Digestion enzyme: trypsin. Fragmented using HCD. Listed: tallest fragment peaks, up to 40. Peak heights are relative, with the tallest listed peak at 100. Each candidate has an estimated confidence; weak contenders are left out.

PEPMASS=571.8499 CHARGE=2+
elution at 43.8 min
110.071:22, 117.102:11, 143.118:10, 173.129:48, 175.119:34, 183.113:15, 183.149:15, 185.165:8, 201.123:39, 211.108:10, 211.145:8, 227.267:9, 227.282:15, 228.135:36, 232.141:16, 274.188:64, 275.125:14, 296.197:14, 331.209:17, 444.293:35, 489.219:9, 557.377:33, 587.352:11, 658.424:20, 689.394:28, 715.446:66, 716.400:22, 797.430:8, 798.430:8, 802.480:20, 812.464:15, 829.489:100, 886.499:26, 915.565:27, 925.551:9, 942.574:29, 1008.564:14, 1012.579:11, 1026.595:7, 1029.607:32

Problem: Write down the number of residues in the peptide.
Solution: Number of residues: 11.

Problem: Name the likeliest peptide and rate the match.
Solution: LSLNGTIIVGR, 99%

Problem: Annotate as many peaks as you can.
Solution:
173.129,a2
175.119,y1
183.113,b2-H2O
201.123,b2
228.135,internal-LN
232.141,y2
296.197,b3-H2O
331.209,y3
444.293,y4
557.377,y5
658.424,y6
715.446,y7
812.464,y8-NH3
829.489,y8
925.551,y9-NH3
942.574,y9
1012.579,y10-NH3
1029.607,y10

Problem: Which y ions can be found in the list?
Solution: y1, y2, y3, y4, y5, y6, y7, y8, y9 and y10.

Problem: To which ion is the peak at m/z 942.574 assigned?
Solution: At m/z 942.574: y9, corresponding to the last 9 residues (LNGTIIVGR), charge 1+.

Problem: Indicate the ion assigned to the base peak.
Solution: The peak at m/z 829.489 is the ion y8, which here means the last 8 residues (NGTIIVGR), charge 1+.

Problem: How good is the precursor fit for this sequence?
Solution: Against the calculated m/z of 571.8482, the error is +2.9 ppm.